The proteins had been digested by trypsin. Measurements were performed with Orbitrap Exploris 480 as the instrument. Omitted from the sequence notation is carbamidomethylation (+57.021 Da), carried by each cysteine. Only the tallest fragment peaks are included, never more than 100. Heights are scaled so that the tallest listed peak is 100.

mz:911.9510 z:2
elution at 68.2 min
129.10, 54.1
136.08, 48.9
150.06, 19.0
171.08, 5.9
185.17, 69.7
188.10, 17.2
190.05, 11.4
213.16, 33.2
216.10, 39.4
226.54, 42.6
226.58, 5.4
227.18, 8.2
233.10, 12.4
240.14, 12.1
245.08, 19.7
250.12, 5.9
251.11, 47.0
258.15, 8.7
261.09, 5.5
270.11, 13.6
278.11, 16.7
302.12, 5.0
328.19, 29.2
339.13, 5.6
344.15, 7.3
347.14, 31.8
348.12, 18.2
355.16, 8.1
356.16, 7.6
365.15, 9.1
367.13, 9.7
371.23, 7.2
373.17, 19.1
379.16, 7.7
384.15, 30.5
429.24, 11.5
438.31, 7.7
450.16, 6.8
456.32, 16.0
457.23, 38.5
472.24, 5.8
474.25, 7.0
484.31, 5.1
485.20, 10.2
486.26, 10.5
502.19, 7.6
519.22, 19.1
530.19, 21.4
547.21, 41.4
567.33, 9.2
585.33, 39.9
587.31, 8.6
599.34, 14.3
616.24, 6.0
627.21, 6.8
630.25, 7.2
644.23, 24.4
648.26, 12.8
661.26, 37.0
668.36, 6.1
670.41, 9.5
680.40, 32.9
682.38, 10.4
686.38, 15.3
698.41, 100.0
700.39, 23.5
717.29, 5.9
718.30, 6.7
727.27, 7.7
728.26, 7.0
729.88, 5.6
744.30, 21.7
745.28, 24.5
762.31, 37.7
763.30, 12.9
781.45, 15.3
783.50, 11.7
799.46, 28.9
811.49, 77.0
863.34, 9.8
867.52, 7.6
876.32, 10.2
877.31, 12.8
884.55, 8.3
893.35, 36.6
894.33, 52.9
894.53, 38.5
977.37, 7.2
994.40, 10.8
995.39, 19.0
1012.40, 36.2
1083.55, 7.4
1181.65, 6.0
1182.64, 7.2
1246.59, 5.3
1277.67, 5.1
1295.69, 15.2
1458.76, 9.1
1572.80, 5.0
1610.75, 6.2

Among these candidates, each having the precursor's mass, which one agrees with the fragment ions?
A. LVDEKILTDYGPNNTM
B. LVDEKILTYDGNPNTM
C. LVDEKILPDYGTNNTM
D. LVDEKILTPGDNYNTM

The answer is D. Match counts for b and y ions: 14 for A, 14 for B, 14 for C and 16 for D.

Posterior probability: 99%
Fragment annotation:
136.08,Y immonium
150.06,y1
185.17,a2
188.10,int NT-CO
213.16,b2
216.10,int NT
227.18,int IL
233.10,y2-H2O
240.14,int EK-H2O
245.08,int DE
250.12,int NY-CO
251.11,y2
258.15,int EK
270.11,int PGD
278.11,int NY
328.19,b3
344.15,int VDE
347.14,y3-H2O
348.12,y3-NH3
355.16,int DEK-H2O
365.15,y3
371.23,int EKI
373.17,int DEK
379.16,int YNT
384.15,int PGDN
429.24,a4
450.16,int GDNY
456.32,int KILT
457.23,b4
472.24,int VDEK
484.31,int EKIL
486.26,int DEKI
547.21,int PGDNY
585.33,b5
661.26,int PGDNYN
670.41,a6
680.40,b6-H2O
698.41,b6
729.88,b13(2+)
783.50,a7
811.49,b7
893.35,y8-H2O
894.33,y8-NH3
894.53,b8-H2O
994.40,y9-H2O
995.39,y9-NH3
1012.40,y9
1181.65,b11
1277.67,b12-H2O
1295.69,b12
1458.76,b13
1572.80,b14
1610.75,y14